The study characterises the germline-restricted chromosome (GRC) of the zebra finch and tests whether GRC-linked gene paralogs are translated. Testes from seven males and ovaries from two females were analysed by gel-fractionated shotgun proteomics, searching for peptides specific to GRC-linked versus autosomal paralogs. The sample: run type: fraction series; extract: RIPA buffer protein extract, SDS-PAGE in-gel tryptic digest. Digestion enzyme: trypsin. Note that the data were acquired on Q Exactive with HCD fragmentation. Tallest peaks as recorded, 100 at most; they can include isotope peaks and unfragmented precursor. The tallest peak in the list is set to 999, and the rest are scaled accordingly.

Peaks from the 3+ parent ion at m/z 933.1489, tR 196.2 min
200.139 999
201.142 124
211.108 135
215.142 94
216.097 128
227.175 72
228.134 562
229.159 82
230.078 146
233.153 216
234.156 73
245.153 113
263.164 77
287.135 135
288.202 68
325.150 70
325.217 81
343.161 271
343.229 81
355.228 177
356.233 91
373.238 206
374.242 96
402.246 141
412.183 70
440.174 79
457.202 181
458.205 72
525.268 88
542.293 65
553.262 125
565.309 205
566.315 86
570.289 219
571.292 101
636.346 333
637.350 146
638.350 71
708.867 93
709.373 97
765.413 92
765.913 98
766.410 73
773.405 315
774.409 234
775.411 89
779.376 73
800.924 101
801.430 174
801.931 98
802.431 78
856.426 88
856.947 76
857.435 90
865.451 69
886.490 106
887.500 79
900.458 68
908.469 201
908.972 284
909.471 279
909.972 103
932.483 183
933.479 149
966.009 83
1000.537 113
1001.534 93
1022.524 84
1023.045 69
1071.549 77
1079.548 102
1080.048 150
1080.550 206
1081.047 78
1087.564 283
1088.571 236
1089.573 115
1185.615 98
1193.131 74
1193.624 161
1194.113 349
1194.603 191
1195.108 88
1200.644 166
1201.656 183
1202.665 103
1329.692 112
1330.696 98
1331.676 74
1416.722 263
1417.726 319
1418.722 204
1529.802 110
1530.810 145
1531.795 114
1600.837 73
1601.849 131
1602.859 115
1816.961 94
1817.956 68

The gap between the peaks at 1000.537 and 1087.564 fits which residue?
Observed difference: 87.027. Matching residue: serine (S). Residue mass: 87.032.

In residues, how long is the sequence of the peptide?
Length: 25 residues.

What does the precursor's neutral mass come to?
(m/z − 1.00728) × 3 = 2796.425 Da.

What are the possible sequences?
NAVKNLDNLSQALSELSNLHAYNLR - 90%

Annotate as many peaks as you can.
287.135 (int SQA), 288.202 (y2), 343.161 (int NLD), 402.246 (y3), 457.202 (int NLDN), 458.205 (int NLDN isotope), 565.309 (y4), 566.315 (y4 isotope), 636.346 (y5), 637.350 (y5 isotope), 638.350 (y5 2nd isotope), 708.867 (y12^2+), 709.373 (y12^2+ isotope), 765.413 (y13^2+), 765.913 (y13^2+ isotope), 766.410 (y13^2+ 2nd isotope), 773.405 (y6), 774.409 (y6 isotope), 775.411 (y6 2nd isotope), 800.924 (y14^2+), 801.430 (y14^2+ isotope), 801.931 (y14^2+ 2nd isotope), 802.431 (y14^2+ 3rd isotope), 886.490 (y7), 887.500 (y7 isotope), 908.469 (y16^2+), 908.972 (y16^2+ isotope), 909.471 (y16^2+ 2nd isotope), 909.972 (y16^2+ 3rd isotope), 1000.537 (y8), 1001.534 (y8 isotope), 1079.548 (y19^2+), 1080.048 (y19^2+ isotope), 1080.550 (y19^2+ 2nd isotope), 1081.047 (y19^2+ 3rd isotope), 1087.564 (y9), 1088.571 (y9 isotope), 1089.573 (y9 2nd isotope), 1200.644 (y10), 1201.656 (y10 isotope), 1202.665 (y10 2nd isotope), 1329.692 (y11), 1330.696 (y11 isotope), 1416.722 (y12), 1417.726 (y12 isotope), 1418.722 (y12 2nd isotope), 1529.802 (y13), 1530.810 (y13 isotope), 1600.837 (y14), 1601.849 (y14 isotope), 1602.859 (y14 2nd isotope)

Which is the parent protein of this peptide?
Hemoglobin alpha, subunit D (HBAD, A0A674HCY7), residues 68 to 92.

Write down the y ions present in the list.
y2, y3, y4, y5, y6, y7, y8, y9, y10, y11, y12, y13, y14, y16 and y19.

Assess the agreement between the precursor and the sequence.
Theory gives m/z 933.1579; the error is then -9.6 ppm.